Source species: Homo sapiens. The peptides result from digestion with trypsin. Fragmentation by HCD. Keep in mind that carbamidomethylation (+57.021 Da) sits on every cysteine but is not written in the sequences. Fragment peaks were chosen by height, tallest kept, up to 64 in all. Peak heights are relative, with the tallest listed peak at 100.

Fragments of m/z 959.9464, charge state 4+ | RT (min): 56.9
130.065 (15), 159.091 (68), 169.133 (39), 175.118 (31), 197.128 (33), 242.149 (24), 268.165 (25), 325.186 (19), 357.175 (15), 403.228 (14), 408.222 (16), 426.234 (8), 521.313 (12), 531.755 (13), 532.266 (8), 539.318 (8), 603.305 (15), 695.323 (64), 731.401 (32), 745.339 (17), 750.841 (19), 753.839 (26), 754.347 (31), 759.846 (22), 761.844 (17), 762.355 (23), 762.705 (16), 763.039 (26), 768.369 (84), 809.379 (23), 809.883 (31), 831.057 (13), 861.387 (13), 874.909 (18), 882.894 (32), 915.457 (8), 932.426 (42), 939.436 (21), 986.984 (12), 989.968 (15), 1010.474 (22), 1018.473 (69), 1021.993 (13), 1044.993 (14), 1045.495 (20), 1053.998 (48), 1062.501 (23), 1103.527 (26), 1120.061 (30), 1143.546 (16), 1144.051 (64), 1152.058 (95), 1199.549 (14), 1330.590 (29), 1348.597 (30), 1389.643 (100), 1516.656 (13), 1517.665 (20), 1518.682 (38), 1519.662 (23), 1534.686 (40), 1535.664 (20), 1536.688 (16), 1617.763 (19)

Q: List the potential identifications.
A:
1. LQDYGFHAPTMSWPVAGTLM(+15.99)VEPTESEDKAELDR (99%)

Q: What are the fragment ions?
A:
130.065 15 ?
159.091 68 W immonium
169.133 39 internal-PV-CO
175.118 31 y1
197.128 33 internal-PV
242.149 24 b2
268.165 25 internal-PVA
325.186 19 internal-PVAG
357.175 15 b3
403.228 14 y3
408.222 16 ?
426.234 8 internal-PVAGT
521.313 12 ?
531.755 13 y9(2+)
532.266 8 y4
539.318 8 internal-PVAGTL
603.305 15 y5
695.323 64 y12(2+)
731.401 32 y6
745.339 17 ?
750.841 19 y13-H2O(2+)
753.839 26 ?
754.347 31 ?
759.846 22 y13(2+)
761.844 17 ?
762.355 23 ?
762.705 16 ?
763.039 26 ?
768.369 84 y21(3+)
809.379 23 y14(2+)
809.883 31 y14(2+) iso1
831.057 13 ?
861.387 13 b7
874.909 18 ?
882.894 32 y15(2+)
915.457 8 ?
932.426 42 b8
939.436 21 y16(2+)
986.984 12 ?
989.968 15 y17(2+)
1010.474 22 ?
1018.473 69 y18(2+)
1021.993 13 y19-CH4SO(2+)
1044.993 14 y19-H2O(2+)
1045.495 20 y19-H2O(2+) iso1
1053.998 48 y19(2+)
1062.501 23 y9
1103.527 26 y20(2+)
1120.061 30 ?
1143.546 16 y21-NH3(2+)
1144.051 64 ?
1152.058 95 y21(2+)
1199.549 14 ?
1330.590 29 b12-H2O
1348.597 30 b12
1389.643 100 y12
1516.656 13 b13-H2O
1517.665 20 b13-H2O iso1
1518.682 38 y13
1519.662 23 ?
1534.686 40 b13
1535.664 20 ?
1536.688 16 ?
1617.763 19 y14